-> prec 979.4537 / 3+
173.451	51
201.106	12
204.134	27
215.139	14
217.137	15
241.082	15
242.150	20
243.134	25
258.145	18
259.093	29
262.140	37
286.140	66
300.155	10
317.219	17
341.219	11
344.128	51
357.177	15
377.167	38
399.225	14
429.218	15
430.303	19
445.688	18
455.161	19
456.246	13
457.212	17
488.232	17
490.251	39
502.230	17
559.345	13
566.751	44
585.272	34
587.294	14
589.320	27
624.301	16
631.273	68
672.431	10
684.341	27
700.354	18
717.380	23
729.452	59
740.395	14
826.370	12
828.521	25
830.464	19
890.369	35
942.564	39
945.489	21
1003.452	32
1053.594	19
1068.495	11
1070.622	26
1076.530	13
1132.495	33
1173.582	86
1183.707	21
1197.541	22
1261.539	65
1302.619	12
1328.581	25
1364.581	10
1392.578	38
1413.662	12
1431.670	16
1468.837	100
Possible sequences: {"M(ox)ENLRDDIEEMIEEPMDIQVIDDK": "90%"}
Elemental formula: C121H198N30O48S3
Calculated monoisotopic mass: 2935.3137 Da
Share of listed intensity explained: 63%
Source protein: DNA-directed RNA polymerase subunit alpha (rpoA, Q8RE44)
Observed mass: 2935.339 Da
Residues whose order the peaks leave open: M1-D7, D23-K24
Ion assignments: 1173.582 -> y10 | 631.273 -> b10^2 | 1261.539 -> b10 | 344.128 -> int(PMD) | 566.751 -> b9^2 | 490.251 -> y4 | 377.167 -> y3 | 1392.578 -> b11 | 262.140 -> y2 | 890.369 -> b7 | 585.272 -> int(PMDIQ) | 1132.495 -> b9 | 1003.452 -> b8 | 259.093 -> int(EE) | 589.320 -> y5 | 684.341 -> int(PMDIQV) | 1328.581 -> b11-CH4SO | 243.134 -> int(IE) | 717.380 -> y6 | 1197.541 -> b10-CH4SO | 945.489 -> y8 | 242.150 -> int(IQ) | 830.464 -> y7 | 700.354 -> y6-NH3 | 445.688 -> b7^2 | 502.230 -> b8^2 | 457.212 -> int(PMDI) | 1431.670 -> y12 | 241.082 -> int(EE-H2O) | 357.177 -> int(ENL) | 215.139 -> int(IE-CO) | 587.294 -> y10^2 | 1076.530 -> y9 | 456.246 -> int(DIQV) | 826.370 -> b7-CH4SO | 1302.619 -> y11 | 1413.662 -> y12-H2O | 341.219 -> int(IQV) | 1068.495 -> b9-CH4SO | 1364.581 -> a11

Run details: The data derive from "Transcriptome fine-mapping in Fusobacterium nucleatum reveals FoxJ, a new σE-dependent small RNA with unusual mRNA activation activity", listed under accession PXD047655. The sample under study is from Fusobacterium nucleatum subsp. nucleatum ATCC 23726. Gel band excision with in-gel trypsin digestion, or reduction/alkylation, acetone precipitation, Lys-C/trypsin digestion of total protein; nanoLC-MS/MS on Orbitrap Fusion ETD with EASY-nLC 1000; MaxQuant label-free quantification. Sample details: strain: ATCC 23726; material: cells; genome: NZ_CP028109.1. The enzyme used for digestion was trypsin. Measured on Orbitrap Fusion (HCD).